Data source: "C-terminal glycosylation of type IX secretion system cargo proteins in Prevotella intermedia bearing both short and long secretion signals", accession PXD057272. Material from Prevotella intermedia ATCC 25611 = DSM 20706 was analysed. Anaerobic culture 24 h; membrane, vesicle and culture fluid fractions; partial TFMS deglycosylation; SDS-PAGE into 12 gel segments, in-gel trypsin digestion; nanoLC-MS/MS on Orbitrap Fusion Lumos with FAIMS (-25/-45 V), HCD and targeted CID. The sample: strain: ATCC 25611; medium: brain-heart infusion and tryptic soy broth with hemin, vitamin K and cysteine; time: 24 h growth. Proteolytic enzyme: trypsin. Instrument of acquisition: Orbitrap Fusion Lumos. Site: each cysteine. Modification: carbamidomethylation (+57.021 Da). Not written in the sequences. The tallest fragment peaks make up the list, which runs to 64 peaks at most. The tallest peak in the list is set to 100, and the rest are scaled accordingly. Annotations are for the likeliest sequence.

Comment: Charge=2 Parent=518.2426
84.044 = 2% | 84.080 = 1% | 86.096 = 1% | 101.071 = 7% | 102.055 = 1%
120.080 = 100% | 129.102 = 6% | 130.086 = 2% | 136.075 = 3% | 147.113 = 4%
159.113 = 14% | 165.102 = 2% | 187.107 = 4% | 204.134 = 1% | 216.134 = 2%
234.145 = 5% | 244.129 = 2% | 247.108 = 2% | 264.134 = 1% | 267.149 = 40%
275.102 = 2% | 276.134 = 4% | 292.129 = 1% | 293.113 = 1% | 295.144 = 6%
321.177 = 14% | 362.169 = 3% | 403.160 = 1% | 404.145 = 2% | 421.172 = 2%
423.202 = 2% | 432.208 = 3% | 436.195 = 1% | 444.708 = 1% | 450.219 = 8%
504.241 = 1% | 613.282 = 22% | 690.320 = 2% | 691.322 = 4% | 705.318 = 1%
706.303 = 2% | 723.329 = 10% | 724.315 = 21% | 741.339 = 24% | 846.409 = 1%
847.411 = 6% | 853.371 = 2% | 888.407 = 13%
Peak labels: 147.113 is y1, 234.145 is y2, 321.177 is y3, 450.219 is y4, 613.282 is y5, 741.339 is y6, 888.407 is y7, 444.708 is y7^2, 295.144 is b2, 423.202 is b3, 129.102 is y1-H2O, 130.086 is y1-NH3, 216.134 is y2-H2O, 432.208 is y4-H2O, 723.329 is y6-H2O, 724.315 is y6-NH3, 362.169 is y6-H2O^2, 436.195 is y7-NH3^2, 267.149 is a2, 264.134 is internal-QY-CO, 275.102 is internal-YE-H2O, 276.134 is internal-FQ, 292.129 is internal-QY, 293.113 is internal-YE, 403.160 is internal-QYE-H2O, 421.172 is internal-QYE, 84.044 is E-H2O immonium, 84.080 is K-NH3 immonium, 101.071 is Q immonium, 102.055 is E immonium, 120.080 is F immonium, 136.075 is Y immonium
Peptide call: FFQYESSK, firm, 99%
Mods: none; Elemental formula: C49H66N10O15; Precursor mass error: -0.3 ppm; Intensity explained: 86%; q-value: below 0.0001; Measured neutral mass: 1034.471 Da; Residues the ladder does not order: none
Probably co-isolated: SVGVWNADGK (2+), giving 187.107 is b2, 204.134 is y2, 244.129 is b3, 504.241 is y5, 690.320 is y6, 846.409 is y8